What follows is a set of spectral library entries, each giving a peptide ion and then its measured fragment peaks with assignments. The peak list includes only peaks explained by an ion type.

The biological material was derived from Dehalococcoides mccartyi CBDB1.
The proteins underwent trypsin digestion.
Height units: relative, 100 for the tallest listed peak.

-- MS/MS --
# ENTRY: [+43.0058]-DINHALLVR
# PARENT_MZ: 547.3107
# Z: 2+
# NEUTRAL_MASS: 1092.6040
175.119 = 38 y1
354.731 = 53 y6^2+
387.272 = 23 y3
411.752 = 45 y7^2+
459.780 = 36 y8-NH3^2+
468.295 = 38 y8^2+
500.356 = 39 y4
523.228 = 23 b4
538.799 = 74 prec-NH3^2+
571.394 = 100 y5
708.454 = 63 y6
822.497 = 62 y7
Estimated probability: 0.85

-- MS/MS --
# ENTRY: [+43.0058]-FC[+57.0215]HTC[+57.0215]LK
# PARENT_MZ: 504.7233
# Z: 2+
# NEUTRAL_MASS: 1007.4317
120.081 = 32 F immonium
129.102 = 17 y1-H2O
130.086 = 15 y1-NH3
133.043 = 13 C(cam) immonium
147.113 = 28 y1
163.087 = 37 a1
191.082 = 10 b1
260.197 = 10 y2
329.671 = 26 y5^2+
351.112 = 9 b2
400.681 = 13 y6-H2O^2+
401.175 = 8 y6-NH3^2+
409.686 = 70 y6^2+
420.228 = 22 y3
495.718 = 9 prec-H2O^2+
496.211 = 61 prec-NH3^2+
521.276 = 59 y4
640.325 = 17 y5-H2O
658.335 = 100 y5
749.251 = 17 b5
818.367 = 62 y6
862.335 = 10 b6
Estimated probability: 0.85

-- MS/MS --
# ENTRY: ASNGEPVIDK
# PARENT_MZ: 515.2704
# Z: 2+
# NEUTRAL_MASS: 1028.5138
131.081 = 16 a2
159.076 = 16 b2
172.072 = 7 int. NG
262.140 = 19 y2
286.175 = 7 y5^2+
301.114 = 10 int. NGE
330.140 = 6 b4
375.223 = 12 y3
425.239 = 10 int. PVID
442.158 = 7 b5-NH3
459.184 = 8 b5
506.756 = 7 prec-NH3^2+
571.345 = 100 y5
682.379 = 9 y6-H2O
700.385 = 14 y6
757.409 = 49 y7
854.427 = 12 y8-NH3
871.451 = 40 y8
941.463 = 9 y9-NH3
958.487 = 9 y9
Estimated probability: 0.90